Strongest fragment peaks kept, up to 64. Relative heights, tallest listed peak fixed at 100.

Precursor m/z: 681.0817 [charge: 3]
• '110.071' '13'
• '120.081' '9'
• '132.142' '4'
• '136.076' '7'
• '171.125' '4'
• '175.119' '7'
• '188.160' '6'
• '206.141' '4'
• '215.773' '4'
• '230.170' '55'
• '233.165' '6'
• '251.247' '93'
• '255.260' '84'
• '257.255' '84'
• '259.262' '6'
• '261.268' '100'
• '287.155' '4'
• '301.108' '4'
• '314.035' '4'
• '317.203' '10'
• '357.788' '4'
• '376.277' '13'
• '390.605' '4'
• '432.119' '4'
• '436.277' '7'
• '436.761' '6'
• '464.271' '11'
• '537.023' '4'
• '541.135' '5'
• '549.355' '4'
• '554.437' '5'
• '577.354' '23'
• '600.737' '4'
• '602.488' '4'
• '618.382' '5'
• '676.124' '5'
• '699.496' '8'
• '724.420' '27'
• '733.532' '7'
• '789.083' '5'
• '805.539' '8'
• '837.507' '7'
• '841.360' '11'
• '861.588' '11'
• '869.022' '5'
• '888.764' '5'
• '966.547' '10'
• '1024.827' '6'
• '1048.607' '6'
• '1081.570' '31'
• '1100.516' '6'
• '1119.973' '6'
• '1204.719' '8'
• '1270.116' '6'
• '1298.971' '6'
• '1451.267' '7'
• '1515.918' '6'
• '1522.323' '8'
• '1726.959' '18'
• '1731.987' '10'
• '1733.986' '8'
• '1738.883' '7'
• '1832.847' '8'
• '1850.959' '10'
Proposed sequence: [TMT6plex]-SFLFLEDVQK[TMT6plex]K[TMT6plex]
Conf.: 99%
Lower-ranked matches: none
Mods: a TMT 6/10/11-plex tag on the N-terminus, a TMT 6/10/11-plex tag on K10 and a TMT 6/10/11-plex tag on K11 | Matched intensity: 27% | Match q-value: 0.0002 | Protein: Signal transducer and activator of transcription 5B (MGAL_10B092482, A0A8B6EWX1) | Location: 341-351 | Neutral mass: 2040.223 Da | Order not shown by the fragments: none
Interpreted peaks:
- 230.170: whole tag
- 1081.570: b7
- 724.420: b4
- 577.354: b3
- 376.277: y1
- 861.588: y3
- 464.271: b2
- 966.547: b6
- 317.203: b1
- 120.081: imm F
- 1204.719: y6
- 837.507: b5
- 733.532: y2
- 436.277: a2
- 549.355: a3

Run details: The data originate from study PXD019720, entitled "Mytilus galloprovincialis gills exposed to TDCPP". This one is from Mytilus galloprovincialis. Digest: trypsin. MS instrument: LTQ Orbitrap Elite.